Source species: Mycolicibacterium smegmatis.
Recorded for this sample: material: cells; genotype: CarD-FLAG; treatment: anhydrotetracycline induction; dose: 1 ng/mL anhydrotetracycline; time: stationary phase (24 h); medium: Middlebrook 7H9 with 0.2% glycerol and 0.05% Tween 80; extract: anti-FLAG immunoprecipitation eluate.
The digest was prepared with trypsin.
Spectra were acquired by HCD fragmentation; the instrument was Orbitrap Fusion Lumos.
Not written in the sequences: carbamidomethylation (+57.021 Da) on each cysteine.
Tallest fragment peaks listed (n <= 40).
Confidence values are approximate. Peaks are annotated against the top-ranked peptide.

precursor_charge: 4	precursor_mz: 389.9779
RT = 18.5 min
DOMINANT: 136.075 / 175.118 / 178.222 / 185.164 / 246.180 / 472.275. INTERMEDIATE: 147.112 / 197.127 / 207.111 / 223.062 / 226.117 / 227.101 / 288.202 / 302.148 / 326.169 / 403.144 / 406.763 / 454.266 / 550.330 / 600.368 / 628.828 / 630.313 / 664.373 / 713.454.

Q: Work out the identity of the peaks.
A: 147.112 (y1), 246.180 (y2), 472.275 (y4), 600.368 (y5), 713.454 (y6), 406.763 (y7++), 664.373 (y12++), 454.266 (y4-H2O), 326.169 (internal-PEV), 403.144 (internal-SGEE)

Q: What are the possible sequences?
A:
  TKSGEEIVLKPEVK (confidence 99%)

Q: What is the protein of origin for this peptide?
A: Isocitrate dehydrogenase [NADP] (MSMEG_1654, A0QSZ3), residues 204 to 217.

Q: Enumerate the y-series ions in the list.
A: y1, y2, y4, y5, y6, y7 and y12.

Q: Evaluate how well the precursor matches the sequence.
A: Calc. m/z 389.9778, error +0.2 ppm.